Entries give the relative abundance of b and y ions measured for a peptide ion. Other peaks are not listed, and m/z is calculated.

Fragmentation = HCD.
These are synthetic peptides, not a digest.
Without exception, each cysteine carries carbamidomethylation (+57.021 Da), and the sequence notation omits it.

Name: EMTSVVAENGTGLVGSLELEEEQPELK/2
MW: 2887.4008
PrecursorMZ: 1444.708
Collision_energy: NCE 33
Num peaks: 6
260.1969 21 y2
486.2922 100 y4
743.3934 30 y6
1001.4786 22 y8
1243.6052 23 y10
1599.8112 23 y14

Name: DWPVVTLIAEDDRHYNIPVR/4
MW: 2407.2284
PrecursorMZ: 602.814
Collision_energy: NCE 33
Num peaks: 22
175.1190 17 y1
186.1237 6 y3 2+
302.1135 19 b2
371.2401 15 y3
390.5440 3 y9 3+
484.3242 5 y4
495.5795 2 y12 3+
527.7989 22 y8 2+
585.3123 34 y9 2+
598.3671 6 y5
637.6743 5 y16 3+
642.8258 10 y10 2+
703.0480 6 y18 3+
707.3471 20 y11 2+
742.8657 74 y12 2+
761.4304 3 y6
799.4077 60 y13 2+
855.9497 39 y14 2+
898.4894 9 y7
906.4736 87 y15 2+
956.0078 100 y16 2+
1005.5420 22 y17 2+

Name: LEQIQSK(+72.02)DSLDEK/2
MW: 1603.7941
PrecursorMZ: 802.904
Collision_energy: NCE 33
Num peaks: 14
147.1128 50 y1
243.1339 51 b2
276.1554 34 y2
371.1925 100 b3
391.1823 25 y3
484.2766 12 b4
504.2664 9 y4
591.2985 35 y5
706.3254 44 y6
906.4415 30 y7
993.4735 82 y8
1121.5321 66 y9
1234.6161 51 y10
1362.6747 9 y11

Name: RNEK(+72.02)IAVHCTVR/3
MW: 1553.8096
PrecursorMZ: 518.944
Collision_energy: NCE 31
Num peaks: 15
175.1190 69 y1
271.1513 7 b2
274.1874 8 y2
300.6586 64 b4 2+
357.2007 35 b5 2+
375.2350 35 y3
392.7192 29 b6 2+
400.1939 24 b3
510.7829 27 b8 2+
600.3100 100 b4
699.8616 1 y11 2+
713.3940 68 b5
784.4312 90 b6
883.4996 86 b7
1020.5585 2 b8

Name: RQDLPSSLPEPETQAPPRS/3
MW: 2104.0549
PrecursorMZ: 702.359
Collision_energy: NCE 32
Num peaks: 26
285.1670 4 b2
305.6690 8 b5 2+
359.2037 17 y3
378.7036 4 y7 2+
400.1939 12 b3
449.2431 4 b8 2+
456.2565 51 y4
491.7513 75 y9 2+
513.2780 55 b4
527.2936 47 y5
556.2725 16 y10 2+
604.7990 8 y11 2+
610.8171 3 b11 2+
655.3522 10 y6
697.3628 13 b6
748.3730 2 y14 2+
756.3999 17 y7
784.3948 51 b7
825.4101 2 b15 2+
853.4414 3 y16 2+
897.4789 100 b8
982.4952 89 y9
1111.5378 25 y10
1123.5742 24 b10
1208.5906 38 y11
1321.6747 4 y12

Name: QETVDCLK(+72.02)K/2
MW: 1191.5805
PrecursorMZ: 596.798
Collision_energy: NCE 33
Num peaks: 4
147.1128 83 y1
258.1085 34 b2
347.2289 100 y2
460.3130 22 y3

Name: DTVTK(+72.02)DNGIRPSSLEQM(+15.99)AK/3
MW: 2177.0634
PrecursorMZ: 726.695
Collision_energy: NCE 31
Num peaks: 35
147.1128 17 y1
217.0819 74 b2
218.1499 15 y2
316.1503 21 b3
365.1853 8 y3
417.1980 20 b4
493.2439 6 y4
503.7473 1 y9 2+
581.7979 12 y10 2+
586.7990 1 b10 2+
617.3141 3 b5
622.2865 8 y5
638.3399 3 y11 2+
666.8506 13 y12 2+
722.3574 1 b13 2+
723.8721 32 y13 2+
732.3410 1 b6
735.3705 1 y6
781.3856 49 y14 2+
822.4026 1 y7
843.4207 1 b15 2+
846.3840 1 b7
881.4436 58 y15 2+
903.4054 2 b8
907.4500 1 b16 2+
931.9675 100 y16 2+
981.5016 42 y17 2+
1006.4874 12 y9
1016.4862 1 b18 2+
1016.4895 1 b9
1162.5885 1 y10
1269.6433 2 b11
1275.6726 1 y11
1332.6940 1 y12
1446.7369 1 y13